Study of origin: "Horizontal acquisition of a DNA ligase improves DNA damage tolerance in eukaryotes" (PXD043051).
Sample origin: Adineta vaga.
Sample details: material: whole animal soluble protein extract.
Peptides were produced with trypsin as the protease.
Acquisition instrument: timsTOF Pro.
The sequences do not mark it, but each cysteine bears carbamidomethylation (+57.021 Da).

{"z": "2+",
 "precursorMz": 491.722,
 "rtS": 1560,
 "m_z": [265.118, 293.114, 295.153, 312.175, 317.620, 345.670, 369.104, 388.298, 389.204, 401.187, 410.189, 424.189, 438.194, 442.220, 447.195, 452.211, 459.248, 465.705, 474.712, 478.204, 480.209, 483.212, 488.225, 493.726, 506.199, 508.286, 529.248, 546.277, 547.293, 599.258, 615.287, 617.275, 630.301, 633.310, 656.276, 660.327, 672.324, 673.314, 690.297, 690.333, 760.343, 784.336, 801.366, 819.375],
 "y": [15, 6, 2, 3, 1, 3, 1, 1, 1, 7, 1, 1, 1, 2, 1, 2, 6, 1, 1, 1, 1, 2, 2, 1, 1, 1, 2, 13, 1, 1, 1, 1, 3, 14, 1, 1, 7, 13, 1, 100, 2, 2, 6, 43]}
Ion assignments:
y2 +HR: 312.175
y3 +F: 459.248
y4 +S: 546.277
y5 +S: 633.310
y6 +G: 690.333
y6 2+: 345.670
y7 +E: 819.375
y7 2+: 410.189
b2 +YE: 293.114
y2-NH3: 295.153
y3-NH3: 442.220
y4-NH3: 529.248
y6-H2O: 672.324
y6-NH3: 673.314
y7-H2O: 801.366
y7-H2O 2+: 401.187
a2: 265.118
precursor-NH3 2+: 483.212
Putative IDs:
* YEGSSFHR [0.99]
Molecular formula: C43H59N13O14; Calculated mass: 981.4304 Da; Explained intensity: 87%; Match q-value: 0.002; Measured neutral mass: 981.429 Da